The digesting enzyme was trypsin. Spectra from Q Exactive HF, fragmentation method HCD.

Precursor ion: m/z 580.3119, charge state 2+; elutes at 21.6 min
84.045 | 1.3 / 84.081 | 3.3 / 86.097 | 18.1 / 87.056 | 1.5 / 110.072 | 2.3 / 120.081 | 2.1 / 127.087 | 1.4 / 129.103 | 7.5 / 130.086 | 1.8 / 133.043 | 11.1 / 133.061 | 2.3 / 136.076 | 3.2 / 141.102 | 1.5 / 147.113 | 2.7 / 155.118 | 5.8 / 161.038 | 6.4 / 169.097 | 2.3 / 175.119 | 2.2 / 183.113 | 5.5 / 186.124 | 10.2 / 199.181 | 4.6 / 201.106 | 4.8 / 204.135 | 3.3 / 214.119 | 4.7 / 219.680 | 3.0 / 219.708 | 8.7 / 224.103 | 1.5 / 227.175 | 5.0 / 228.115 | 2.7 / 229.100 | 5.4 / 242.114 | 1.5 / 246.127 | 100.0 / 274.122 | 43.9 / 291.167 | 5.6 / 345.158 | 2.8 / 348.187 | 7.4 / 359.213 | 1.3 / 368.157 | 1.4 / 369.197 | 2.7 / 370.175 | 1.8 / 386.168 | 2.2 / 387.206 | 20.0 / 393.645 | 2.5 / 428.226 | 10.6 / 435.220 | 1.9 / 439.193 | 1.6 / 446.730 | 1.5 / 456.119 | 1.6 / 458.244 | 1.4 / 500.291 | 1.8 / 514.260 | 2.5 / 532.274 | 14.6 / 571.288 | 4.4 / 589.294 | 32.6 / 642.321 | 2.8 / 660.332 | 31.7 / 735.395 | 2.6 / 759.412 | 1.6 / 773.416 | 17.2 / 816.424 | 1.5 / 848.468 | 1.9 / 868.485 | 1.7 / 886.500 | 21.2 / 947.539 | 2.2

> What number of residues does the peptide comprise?
Residue count: 12.

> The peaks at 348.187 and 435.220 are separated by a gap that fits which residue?
The interval measures 87.033 and matches serine (S), residue mass 87.032.

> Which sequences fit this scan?
C[+57.0215]ILLAGPSGSGK (0.99)

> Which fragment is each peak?
- y1, 147.113
- y2, 204.135
- y3, 291.167
- y4, 348.187
- y5, 435.220
- y6, 532.274
- y7, 589.294
- y8, 660.332
- y9, 773.416
- y10, 886.500
- b2, 274.122
- b3, 387.206
- b4, 500.291
- y1-H2O, 129.103
- y1-NH3, 130.086
- y2-H2O, 186.124
- y6-H2O, 514.260
- y7-H2O, 571.288
- y8-H2O, 642.321
- y10-H2O, 868.485
- b3-H2O, 369.197
- a1, 133.043
- a2, 246.127
- a3, 359.213
- int(IL-CO), 199.181
- int(GPS-H2O), 224.103
- int(IL), 227.175
- int(GPS), 242.114
- int(PSGSG), 386.168
- Imm-K-NH3, 84.081
- Imm-L/I, 86.097

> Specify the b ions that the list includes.
b2, b3 and b4.

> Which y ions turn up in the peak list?
y1, y2, y3, y4, y5, y6, y7, y8, y9 and y10.